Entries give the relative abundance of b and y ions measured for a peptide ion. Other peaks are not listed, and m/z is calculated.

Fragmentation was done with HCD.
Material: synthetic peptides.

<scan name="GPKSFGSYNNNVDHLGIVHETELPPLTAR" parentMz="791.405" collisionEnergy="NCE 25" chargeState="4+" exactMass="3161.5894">
<mass_to_charge>155.081 175.119 283.176 327.700 517.277 557.341 632.338 654.393 661.330 679.669 722.684 756.366 766.925 767.477 799.380 823.467 837.075 869.426 882.781 896.520 900.937 931.803 949.510 950.471 960.814 997.568 1003.512 1126.610 1255.109</mass_to_charge>
<ab>13 11 8 24 6 15 15 100 6 13 19 16 9 13 30 5 17 9 9 11 10 8 19 23 11 22 6 11 8</ab>
<ann>"b2" "y1" "b3" "y6 2+" "b5" "y5" "y11 2+" "y6" "b7" "b19 3+" "b20 3+" "b21 3+" "y14 2+" "y7" "b22 3+" "y15 2+" "b23 3+" "b24 3+" "y24 3+" "y8" "b17 2+" "y25 3+" "y17 2+" "b18 2+" "y26 3+" "y9" "y27 3+" "y10" "b23 2+"</ann>
</scan>

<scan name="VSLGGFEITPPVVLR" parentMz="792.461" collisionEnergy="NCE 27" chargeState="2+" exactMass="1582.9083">
<mass_to_charge>175.119 187.108 288.203 300.192 357.213 387.271 414.235 561.303 583.393 680.445 690.346 699.411 781.493 803.430 894.577 904.477 1001.530 1023.620 1170.688 1227.710 1284.731 1397.815</mass_to_charge>
<ab>4 8 6 1 6 7 3 6 4 100 12 8 92 9 49 8 2 47 14 13 16 2</ab>
<ann>"y1" "b2" "y2" "b3" "b4" "y3" "b5" "b6" "y5" "y6" "b7" "y13 2+" "y7" "b8" "y8" "b9" "b10" "y9" "y10" "y11" "y12" "y13"</ann>
</scan>

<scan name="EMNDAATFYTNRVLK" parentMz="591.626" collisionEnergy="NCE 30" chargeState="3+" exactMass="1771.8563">
<mass_to_charge>147.113 260.197 261.090 359.265 365.732 447.264 490.160 515.366 520.798 571.322 606.840 629.409 642.359 699.872 730.457 756.894 822.414 893.520 1040.589 1141.636 1212.674</mass_to_charge>
<ab>29 17 9 2 5 17 1 3 37 78 100 12 79 63 37 94 9 44 25 18 8</ab>
<ann>"y1" "y2" "b2" "y3" "y6 2+" "y7 2+" "b4" "y4" "y8 2+" "y9 2+" "y10 2+" "y5" "y11 2+" "y12 2+" "y6" "y13 2+" "y14 2+" "y7" "y8" "y9" "y10"</ann>
</scan>

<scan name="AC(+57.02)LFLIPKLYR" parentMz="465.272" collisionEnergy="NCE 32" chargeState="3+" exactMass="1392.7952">
<mass_to_charge>175.119 232.075 290.184 338.182 338.711 345.159 395.253 451.266 451.795 492.228 525.329 579.361 581.871 605.312 661.886 676.414 789.498 902.582 1049.651 1162.735</mass_to_charge>
<ab>4 20 1 3 26 4 7 8 3 2 12 7 10 1 2 100 17 17 7 1</ab>
<ann>"y1" "b2" "y4 2+" "y2" "y5 2+" "b3" "y6 2+" "y3" "y7 2+" "b4" "y8 2+" "y4" "y9 2+" "b5" "y10 2+" "y5" "y6" "y7" "y8" "y9"</ann>
</scan>

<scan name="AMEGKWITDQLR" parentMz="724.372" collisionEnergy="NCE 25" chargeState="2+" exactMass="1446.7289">
<mass_to_charge>175.119 203.085 288.203 332.127 389.149 416.262 517.244 530.301 531.289 558.812 623.333 632.336 688.853 703.323 745.420 816.407 917.455 931.500 1032.482 1059.595 1116.616 1245.659 1273.625</mass_to_charge>
<ab>7 19 2 9 6 24 21 14 11 39 32 39 11 24 52 16 2 100 14 6 17 13 2</ab>
<ann>"y1" "b2" "y2" "b3" "b4" "y3" "b5" "y8 2+" "y4" "y9 2+" "y10 2+" "y5" "y11 2+" "b6" "y6" "b7" "b8" "y7" "b9" "y8" "y9" "y10" "b11"</ann>
</scan>

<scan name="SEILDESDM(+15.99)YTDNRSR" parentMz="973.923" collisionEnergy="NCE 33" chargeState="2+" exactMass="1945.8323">
<mass_to_charge>175.119 217.082 262.151 330.166 529.738 532.295 558.277 630.767 687.320 695.289 865.886 911.433 1058.468</mass_to_charge>
<ab>12 57 7 73 50 100 9 10 7 50 28 7 7</ab>
<ann>"y1" "b2" "y2" "b3" "y8 2+" "y4" "b5" "y10 2+" "b6" "y11 2+" "y14 2+" "y7" "y8"</ann>
</scan>

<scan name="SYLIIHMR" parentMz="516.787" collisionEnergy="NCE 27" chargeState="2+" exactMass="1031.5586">
<mass_to_charge>175.119 251.103 306.159 364.187 391.739 443.218 473.271 477.271 556.302 669.386 782.471</mass_to_charge>
<ab>20 72 6 55 47 34 9 21 100 82 80</ab>
<ann>"y1" "b2" "y2" "b3" "y6 2+" "y3" "y7 2+" "b4" "y4" "y5" "y6"</ann>
</scan>

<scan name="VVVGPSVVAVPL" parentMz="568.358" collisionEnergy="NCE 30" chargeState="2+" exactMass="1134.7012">
<mass_to_charge>132.102 199.144 229.155 298.213 328.223 355.234 498.329 539.319 638.387 737.456 781.482 808.493 907.561</mass_to_charge>
<ab>1 6 100 1 2 1 1 4 5 3 1 11 2</ab>
<ann>"y1" "b2" "y2" "b3" "y3" "b4" "y5" "b6" "b7" "b8" "y8" "b9" "b10"</ann>
</scan>

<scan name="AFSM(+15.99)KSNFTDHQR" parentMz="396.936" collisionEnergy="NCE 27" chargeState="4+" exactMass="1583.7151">
<mass_to_charge>175.119 219.113 220.622 278.135 303.178 328.659 378.188 402.193 427.200 440.236 456.210 459.215 465.213 502.731 505.233 555.263 566.778 640.296 656.311 683.812 803.379 1004.454</mass_to_charge>
<ab>18 18 23 5 21 13 8 13 14 47 100 4 6 27 30 40 68 11 32 14 7 12</ab>
<ann>"y1" "b2" "y3 2+" "y4 2+" "y2" "y5 2+" "y9 3+" "y6 2+" "y10 3+" "y3" "y11 3+" "y7 2+" "b8 2+" "y8 2+" "y12 3+" "y4" "y9 2+" "y10 2+" "y5" "y11 2+" "y6" "y8"</ann>
</scan>

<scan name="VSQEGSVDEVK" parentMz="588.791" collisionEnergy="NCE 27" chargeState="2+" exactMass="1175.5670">
<mass_to_charge>147.113 187.108 246.181 315.166 367.190 375.224 444.209 490.251 495.741 501.230 539.257 676.351 687.331 733.373 802.358 862.415 931.400 990.474 1030.469 1077.506</mass_to_charge>
<ab>14 24 14 7 2 7 18 23 48 2 40 16 1 100 1 92 3 27 2 34</ab>
<ann>"y1" "b2" "y2" "b3" "y7 2+" "y3" "b4" "y4" "y9 2+" "b5" "y10 2+" "y6" "b7" "y7" "b8" "y8" "b9" "y9" "b10" "y10"</ann>
</scan>